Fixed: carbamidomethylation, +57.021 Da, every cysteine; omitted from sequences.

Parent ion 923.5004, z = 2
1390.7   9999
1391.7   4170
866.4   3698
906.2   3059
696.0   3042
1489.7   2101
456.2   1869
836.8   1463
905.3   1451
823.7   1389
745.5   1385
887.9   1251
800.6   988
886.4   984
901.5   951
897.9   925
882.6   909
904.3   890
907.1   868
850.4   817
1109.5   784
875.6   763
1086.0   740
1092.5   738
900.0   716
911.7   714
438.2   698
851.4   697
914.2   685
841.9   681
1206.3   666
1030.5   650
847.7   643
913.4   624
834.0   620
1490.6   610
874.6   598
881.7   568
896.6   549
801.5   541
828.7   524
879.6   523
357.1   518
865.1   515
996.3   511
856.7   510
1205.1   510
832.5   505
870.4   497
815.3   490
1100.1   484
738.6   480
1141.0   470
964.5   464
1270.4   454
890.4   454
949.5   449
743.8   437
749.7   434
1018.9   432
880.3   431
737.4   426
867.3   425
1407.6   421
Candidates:
- SLGVVPQDTVLFNDTIK, probability 0.90
Chemical formula: C83H136N20O27
Theoretical neutral mass: 1844.9884 Da
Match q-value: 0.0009
Precursor neutral mass: 1844.986 Da
Order not shown by the fragments: S1-L2, G3-V4, P6-T9, F12-K17
Ions assigned: y(12) = 1390.7 | y(12)+i = 1391.7 | y(12)^2 = 696.0 | y(13) = 1489.7 | b(5) = 456.2 | y(15)^2 = 823.7 | y(13)^2 = 745.5 | y(7) = 850.4 | b(11) = 1109.5 | b(11)-NH3 = 1092.5 | b(5)-H2O = 438.2 | y(13)+i = 1490.6 | b(4) = 357.1 | y(7)-H2O = 832.5 | y(8) = 949.5 | y(6) = 737.4

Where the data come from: The protein sample was treated with trypsin for digestion. Fragmentation = CID. Fragment masses are of low resolution, good to about 0.5 m/z.